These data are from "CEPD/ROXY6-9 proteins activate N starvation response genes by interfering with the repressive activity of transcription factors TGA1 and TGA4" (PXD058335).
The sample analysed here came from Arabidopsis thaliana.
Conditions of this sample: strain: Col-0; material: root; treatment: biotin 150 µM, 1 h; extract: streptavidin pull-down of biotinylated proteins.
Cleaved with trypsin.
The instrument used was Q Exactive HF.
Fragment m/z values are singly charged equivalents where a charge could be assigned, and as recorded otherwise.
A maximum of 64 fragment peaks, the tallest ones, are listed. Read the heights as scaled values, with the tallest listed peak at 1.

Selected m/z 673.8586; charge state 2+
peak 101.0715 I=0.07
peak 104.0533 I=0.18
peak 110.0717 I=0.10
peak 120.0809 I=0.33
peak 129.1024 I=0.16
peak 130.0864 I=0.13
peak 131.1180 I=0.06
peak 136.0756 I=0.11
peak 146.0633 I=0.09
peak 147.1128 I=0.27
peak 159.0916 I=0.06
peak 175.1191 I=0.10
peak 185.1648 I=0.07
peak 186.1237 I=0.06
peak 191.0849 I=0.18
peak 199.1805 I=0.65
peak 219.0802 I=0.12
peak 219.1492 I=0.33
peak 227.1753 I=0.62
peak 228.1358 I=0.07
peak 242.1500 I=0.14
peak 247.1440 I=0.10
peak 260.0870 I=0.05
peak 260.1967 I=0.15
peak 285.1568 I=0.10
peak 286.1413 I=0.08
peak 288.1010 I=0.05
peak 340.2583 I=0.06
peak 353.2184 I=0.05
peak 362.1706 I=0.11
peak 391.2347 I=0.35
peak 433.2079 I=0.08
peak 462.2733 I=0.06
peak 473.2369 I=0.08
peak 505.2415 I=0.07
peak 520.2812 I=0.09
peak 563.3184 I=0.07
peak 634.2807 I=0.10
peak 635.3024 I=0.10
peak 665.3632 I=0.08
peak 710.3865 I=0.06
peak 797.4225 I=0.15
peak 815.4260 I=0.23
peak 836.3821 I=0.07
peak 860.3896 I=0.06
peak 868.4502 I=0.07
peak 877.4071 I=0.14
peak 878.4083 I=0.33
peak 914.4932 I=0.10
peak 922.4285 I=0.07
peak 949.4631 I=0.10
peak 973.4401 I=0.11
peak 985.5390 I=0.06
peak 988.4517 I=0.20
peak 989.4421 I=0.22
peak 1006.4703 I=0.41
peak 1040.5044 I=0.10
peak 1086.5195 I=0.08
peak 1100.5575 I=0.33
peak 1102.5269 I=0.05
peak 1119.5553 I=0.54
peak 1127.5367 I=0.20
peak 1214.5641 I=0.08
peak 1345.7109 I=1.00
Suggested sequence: FVDAVTQLGGPDK
Certainty: 0.90
Elemental formula: C60H95N15O20
Calculated monoisotopic mass: 1345.6878 Da
Mass error: +11.0 ppm
Explained intensity: 26%
Cleavages seen: 6 of 12
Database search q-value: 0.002
Fragment annotation: 101.0715: imm(Q) | 120.0809: imm(F) | 129.1024: y1-18 | 130.0864: y1-17 | 147.1128: y1 | 219.1492: a2 | 228.1358: int LGG | 247.1440: b2 | 286.1413: int VDA | 362.1706: b3 | 433.2079: b4 | 473.2369: y5 | 797.4225: y8-18 | 815.4260: y8 | 914.4932: y9 | 985.5390: y10 | 1100.5575: y11